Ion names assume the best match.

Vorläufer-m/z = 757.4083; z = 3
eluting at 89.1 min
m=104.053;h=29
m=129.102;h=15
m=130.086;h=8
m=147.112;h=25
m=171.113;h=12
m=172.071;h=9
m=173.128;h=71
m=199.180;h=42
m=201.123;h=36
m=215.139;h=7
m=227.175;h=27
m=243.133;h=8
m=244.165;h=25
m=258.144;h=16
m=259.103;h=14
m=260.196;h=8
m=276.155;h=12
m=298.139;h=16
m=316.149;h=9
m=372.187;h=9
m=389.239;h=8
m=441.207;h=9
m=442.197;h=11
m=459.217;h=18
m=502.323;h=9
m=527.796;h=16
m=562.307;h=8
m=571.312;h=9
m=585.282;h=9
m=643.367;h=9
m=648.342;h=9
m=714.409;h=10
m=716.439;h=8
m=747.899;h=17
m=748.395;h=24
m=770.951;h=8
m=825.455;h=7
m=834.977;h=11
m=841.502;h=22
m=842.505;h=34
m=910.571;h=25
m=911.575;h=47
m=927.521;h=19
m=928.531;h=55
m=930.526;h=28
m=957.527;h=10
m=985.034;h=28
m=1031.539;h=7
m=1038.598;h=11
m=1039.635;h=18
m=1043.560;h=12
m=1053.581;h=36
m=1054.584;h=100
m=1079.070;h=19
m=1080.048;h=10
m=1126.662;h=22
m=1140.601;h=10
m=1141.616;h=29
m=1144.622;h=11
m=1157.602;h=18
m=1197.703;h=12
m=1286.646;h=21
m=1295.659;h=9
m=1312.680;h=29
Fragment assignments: y1 +K 147.112, y2 +P 244.165, y9 1031.539, y10 +L 1144.622, y13^2 +ALV 714.409, y14^2 +I 770.951, y15^2 +Q 834.977, y17^2 +GQ 927.521, y18^2 +N[Deamidated] 985.034, y20^2 +GM 1079.070, b2 +LG 171.113, y1-H2O 129.102, y1-NH3 130.086, imm M 104.053
Suggested sequence: LGMN[Deamidated]GQQIALVLDKQTDSLPK
P(correct): 0.98
Lower-ranked matches: none found
Elemental formula: C98H168N26O33S | Monoisotopic mass: 2269.1988 Da | Observed mass: 2269.203 Da

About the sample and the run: The proteins had been digested by trypsin. Fragmentation was carried out by HCD, with Orbitrap Exploris 480 as the instrument.